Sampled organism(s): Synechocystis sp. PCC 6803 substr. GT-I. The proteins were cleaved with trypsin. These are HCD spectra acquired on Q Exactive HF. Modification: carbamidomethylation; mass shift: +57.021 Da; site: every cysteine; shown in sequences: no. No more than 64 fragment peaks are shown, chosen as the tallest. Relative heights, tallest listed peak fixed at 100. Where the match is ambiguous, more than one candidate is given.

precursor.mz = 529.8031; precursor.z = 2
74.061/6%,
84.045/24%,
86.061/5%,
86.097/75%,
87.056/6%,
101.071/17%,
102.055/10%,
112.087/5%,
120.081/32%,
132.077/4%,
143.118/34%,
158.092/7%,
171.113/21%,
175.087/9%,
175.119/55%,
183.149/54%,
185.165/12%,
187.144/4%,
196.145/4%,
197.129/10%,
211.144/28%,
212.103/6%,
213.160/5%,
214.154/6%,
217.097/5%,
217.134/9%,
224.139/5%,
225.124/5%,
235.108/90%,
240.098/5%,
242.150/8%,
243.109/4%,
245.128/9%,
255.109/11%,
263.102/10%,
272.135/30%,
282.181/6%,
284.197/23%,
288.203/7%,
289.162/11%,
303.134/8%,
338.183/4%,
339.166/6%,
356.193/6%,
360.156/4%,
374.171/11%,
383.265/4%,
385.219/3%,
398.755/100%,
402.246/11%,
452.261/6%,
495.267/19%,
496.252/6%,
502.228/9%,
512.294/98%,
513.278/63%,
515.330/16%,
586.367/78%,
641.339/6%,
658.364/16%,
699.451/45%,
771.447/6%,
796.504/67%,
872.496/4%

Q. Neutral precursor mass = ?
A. Taking the proton mass 1.00728 off the m/z and then multiplying by 2 gives 1057.592 Da.

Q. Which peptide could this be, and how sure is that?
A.
1. DFPLANILR, probability 99%

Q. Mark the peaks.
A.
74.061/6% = none,
84.045/24% = none,
86.061/5% = none,
86.097/75% = L/I immonium,
87.056/6% = N immonium,
101.071/17% = none,
102.055/10% = none,
112.087/5% = R-17 immonium,
120.081/32% = F immonium,
132.077/4% = none,
143.118/34% = none,
158.092/7% = y1-17,
171.113/21% = none,
175.087/9% = none,
175.119/55% = y1,
183.149/54% = int. PL-28,
185.165/12% = none,
187.144/4% = none,
196.145/4% = none,
197.129/10% = none,
211.144/28% = int. PL,
212.103/6% = none,
213.160/5% = none,
214.154/6% = none,
217.097/5% = none,
217.134/9% = int. FP-28,
224.139/5% = none,
225.124/5% = none,
235.108/90% = a2,
240.098/5% = none,
242.150/8% = none,
243.109/4% = none,
245.128/9% = int. FP,
255.109/11% = none,
263.102/10% = b2,
272.135/30% = none,
282.181/6% = int. PLA,
284.197/23% = none,
288.203/7% = y2,
289.162/11% = none,
303.134/8% = none,
338.183/4% = none,
339.166/6% = none,
356.193/6% = none,
360.156/4% = b3,
374.171/11% = none,
383.265/4% = none,
385.219/3% = none,
398.755/100% = y7^2,
402.246/11% = none,
452.261/6% = none,
495.267/19% = none,
496.252/6% = none,
502.228/9% = none,
512.294/98% = none,
513.278/63% = none,
515.330/16% = y4,
586.367/78% = y5,
641.339/6% = none,
658.364/16% = none,
699.451/45% = y6,
771.447/6% = none,
796.504/67% = y7,
872.496/4% = none
Looks chimeric with: AVIVPFEQLNQTLQQINR, charge 4, m/z 528.55; its peaks: 171.113 is b2, 284.197 is b3, 289.162 is y2, 383.265 is b4, 402.246 is y3, 658.364 is y5, 771.447 is y6, 872.496 is y7